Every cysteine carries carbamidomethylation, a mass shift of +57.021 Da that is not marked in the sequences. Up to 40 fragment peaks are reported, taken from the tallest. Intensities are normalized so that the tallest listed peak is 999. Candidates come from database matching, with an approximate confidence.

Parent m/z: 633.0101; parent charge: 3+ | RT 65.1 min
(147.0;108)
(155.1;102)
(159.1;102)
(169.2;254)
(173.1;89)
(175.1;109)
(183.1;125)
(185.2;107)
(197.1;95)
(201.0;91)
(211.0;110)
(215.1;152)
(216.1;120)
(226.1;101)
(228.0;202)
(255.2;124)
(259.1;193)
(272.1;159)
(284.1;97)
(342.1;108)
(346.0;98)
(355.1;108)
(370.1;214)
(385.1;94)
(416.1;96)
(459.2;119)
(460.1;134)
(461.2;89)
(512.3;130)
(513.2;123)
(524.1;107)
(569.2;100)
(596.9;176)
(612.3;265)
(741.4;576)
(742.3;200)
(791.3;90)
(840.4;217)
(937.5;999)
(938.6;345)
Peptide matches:
* LNYSLPSGQPVEVQLPR (confident, 99%)
Mods: none
Theoretical neutral mass: 1896.0105 Da
Error: -1.1 ppm
Explained intensity: 50%
Backbone bonds with an ion: 9 of 16
Measured neutral mass: 1896.008 Da
Fragment ions:
y(1)	175.1
b(2)	228.0
y(2)	272.1
y(3)	385.1
b(4)-H2O	460.1
y(4)	513.2
y(5)	612.3
y(6)	741.4
y(6) iso1	742.3
y(7)	840.4
y(8)	937.5
y(8) iso1	938.6

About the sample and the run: Digested with trypsin. The method of fragmentation was HCD. Fragments were measured at unit resolution, so match them within 0.5 m/z.